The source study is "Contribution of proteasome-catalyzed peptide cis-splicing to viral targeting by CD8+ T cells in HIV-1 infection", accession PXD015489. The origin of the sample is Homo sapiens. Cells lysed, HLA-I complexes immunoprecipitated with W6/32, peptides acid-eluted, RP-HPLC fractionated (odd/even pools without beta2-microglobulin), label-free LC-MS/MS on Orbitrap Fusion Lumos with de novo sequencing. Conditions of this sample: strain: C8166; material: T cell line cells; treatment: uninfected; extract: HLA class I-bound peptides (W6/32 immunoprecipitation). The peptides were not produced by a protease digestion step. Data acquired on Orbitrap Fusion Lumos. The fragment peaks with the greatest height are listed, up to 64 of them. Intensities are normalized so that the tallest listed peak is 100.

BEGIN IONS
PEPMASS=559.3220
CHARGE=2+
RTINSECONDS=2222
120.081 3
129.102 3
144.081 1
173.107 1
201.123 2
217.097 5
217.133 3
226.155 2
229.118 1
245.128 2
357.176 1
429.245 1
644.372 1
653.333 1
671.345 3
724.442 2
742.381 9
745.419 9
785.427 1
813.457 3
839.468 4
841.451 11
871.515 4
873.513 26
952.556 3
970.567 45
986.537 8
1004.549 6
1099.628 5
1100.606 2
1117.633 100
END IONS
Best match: FPKTRIQDL
Match probability: 99%
Theoretical neutral mass: 1116.6291 Da; Precursor error: +0.3 ppm; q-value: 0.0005; From protein: Serglycin (SRGN, P10124); Location: 75-83; Neutral mass: 1116.629 Da
Peaks accounted for: 120.08 [immonium F]; 217.13 [a2]; 229.12 [y2-18]; 245.13 [b2]; 357.18 [y3-18]; 644.37 [y5]; 724.44 [int. PKTRIQ]; 745.42 [y6]; 871.52 [b7]; 873.51 [y7]; 952.56 [y8-18]; 970.57 [y8]; 986.54 [b8]; 1117.63 [precursor]